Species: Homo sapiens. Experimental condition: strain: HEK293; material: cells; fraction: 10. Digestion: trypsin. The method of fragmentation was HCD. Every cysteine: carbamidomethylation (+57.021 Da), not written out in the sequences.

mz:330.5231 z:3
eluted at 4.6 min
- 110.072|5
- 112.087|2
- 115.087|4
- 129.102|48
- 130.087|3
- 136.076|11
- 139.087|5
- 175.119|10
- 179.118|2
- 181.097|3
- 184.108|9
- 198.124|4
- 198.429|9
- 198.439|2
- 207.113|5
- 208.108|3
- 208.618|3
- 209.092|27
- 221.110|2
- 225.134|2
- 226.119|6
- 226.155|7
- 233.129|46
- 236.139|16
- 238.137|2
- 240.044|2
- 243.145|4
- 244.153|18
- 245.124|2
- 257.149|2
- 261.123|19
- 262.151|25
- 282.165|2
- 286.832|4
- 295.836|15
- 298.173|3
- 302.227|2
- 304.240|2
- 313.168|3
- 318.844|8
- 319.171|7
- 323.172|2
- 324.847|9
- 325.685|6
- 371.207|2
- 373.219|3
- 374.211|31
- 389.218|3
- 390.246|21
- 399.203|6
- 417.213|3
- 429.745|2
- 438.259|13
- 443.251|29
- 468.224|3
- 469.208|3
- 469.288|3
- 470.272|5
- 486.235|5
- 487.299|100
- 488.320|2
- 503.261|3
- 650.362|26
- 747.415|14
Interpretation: NKPYPKSR
Reliability: almost certain
Modifications: none | Formula: C44H72N14O12 | Monoisotopic mass: 988.5454 Da | Intensity explained: 61% | Cleavages seen: 7 of 7 | Precursor neutral mass: 988.547 Da
Labelled peaks:
* 175.119 = y1 +R
* 262.151 = y2 +S
* 390.246 = y3 +K
* 487.299 = y4 +P
* 244.153 = y4++
* 650.362 = y5 +Y
* 325.685 = y5++
* 747.415 = y6 +P
* 374.211 = y6++
* 438.259 = y7++ +K
* 243.145 = b2 +NK
* 503.261 = b4 +PY
* 245.124 = y2-NH3
* 373.219 = y3-NH3
* 469.288 = y4-H2O
* 470.272 = y4-NH3
* 429.745 = y7-NH3++
* 225.134 = b2-H2O
* 226.119 = b2-NH3
* 323.172 = b3-NH3
* 486.235 = b4-NH3
* 324.847 = precursor-NH3+++
* 226.155 = internal KP
* 233.129 = internal PY-CO
* 261.123 = internal PY
* 389.218 = internal KPY
* 112.087 = imm(R-NH3)
* 136.076 = imm(Y)